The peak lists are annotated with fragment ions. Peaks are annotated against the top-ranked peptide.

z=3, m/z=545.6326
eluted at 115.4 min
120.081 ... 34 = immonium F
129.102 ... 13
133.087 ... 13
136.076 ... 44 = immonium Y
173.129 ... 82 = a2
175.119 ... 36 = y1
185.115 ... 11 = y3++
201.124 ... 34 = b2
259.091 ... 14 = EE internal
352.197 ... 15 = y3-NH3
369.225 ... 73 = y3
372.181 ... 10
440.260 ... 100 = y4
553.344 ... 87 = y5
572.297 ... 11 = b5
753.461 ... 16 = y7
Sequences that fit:
1) TVEELFYSLLAPPR [confident]
PTMs: none
Precursor mass error: +2.7 ppm
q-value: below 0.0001
Source protein: 2-oxoisovalerate dehydrogenase complex, E1 component, beta subunit (MXAN_4565, Q1D3P0)
Residues: 300-313
Neutral mass: 1633.876 Da
Order taken from the database: T1-V2, E3-L5, F6-Y7, S8-L9

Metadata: Sample source (organism): Myxococcus xanthus DK 1622. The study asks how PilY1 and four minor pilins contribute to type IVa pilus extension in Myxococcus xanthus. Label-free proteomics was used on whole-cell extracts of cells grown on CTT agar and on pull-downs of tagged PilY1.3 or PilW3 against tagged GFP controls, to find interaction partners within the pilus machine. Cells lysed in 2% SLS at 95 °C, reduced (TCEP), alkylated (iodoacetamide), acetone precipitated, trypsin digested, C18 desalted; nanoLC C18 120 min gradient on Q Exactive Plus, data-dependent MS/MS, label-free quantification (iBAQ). Sample details: strain: DK1622 derivative. The protease here was trypsin.